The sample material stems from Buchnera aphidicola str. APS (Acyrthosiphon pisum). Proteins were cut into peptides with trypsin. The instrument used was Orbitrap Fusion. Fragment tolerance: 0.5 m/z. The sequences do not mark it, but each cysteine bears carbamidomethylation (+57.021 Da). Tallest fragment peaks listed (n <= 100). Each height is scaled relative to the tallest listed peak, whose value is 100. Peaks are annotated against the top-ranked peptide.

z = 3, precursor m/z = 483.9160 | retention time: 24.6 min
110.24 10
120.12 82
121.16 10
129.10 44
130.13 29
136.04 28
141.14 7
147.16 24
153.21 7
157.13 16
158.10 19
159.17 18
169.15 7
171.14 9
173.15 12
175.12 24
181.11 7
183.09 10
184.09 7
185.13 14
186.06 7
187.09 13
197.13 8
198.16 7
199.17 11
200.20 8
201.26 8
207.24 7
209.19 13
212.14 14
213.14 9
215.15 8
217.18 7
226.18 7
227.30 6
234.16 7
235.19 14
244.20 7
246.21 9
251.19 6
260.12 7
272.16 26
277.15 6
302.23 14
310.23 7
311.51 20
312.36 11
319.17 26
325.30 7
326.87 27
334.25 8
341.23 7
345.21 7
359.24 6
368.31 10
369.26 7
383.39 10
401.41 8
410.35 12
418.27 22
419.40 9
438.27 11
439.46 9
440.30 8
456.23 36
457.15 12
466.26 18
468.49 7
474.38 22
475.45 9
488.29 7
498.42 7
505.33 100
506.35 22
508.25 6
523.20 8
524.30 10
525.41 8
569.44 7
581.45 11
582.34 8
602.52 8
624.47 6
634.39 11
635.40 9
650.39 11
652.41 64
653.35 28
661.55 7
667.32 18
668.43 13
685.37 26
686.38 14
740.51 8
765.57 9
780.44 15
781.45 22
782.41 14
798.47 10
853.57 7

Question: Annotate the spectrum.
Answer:
- y1 +R, 175.12
- y3 +SG, 319.17
- y4 +V, 418.27
- y5 +S, 505.33
- y6 +F, 652.41
- y6++, 326.87
- y7 +I, 765.57
- y7++, 383.39
- b3 +ETK, 359.24
- b6 +DPN, 685.37
- b7 +I, 798.47
- y1-H2O, 157.13
- y1-NH3, 158.10
- y2-NH3, 215.15
- y3-NH3, 302.23
- y5-NH3, 488.29
- b3-H2O, 341.23
- b4-H2O, 456.23
- b6-H2O, 667.32
- b7-H2O, 780.44
- imm. F, 120.12
- b4-H2O iso1, 457.15
- y5 iso1, 506.35
- y6 iso1, 653.35
- b6 iso1, 686.38

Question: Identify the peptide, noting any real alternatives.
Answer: ETKDPNIFSVSGR
Estimated probability: 0.99

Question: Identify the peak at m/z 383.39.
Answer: m/z 383.39 represents y7++, namely the last 7 residues (IFSVSGR), charge 2+.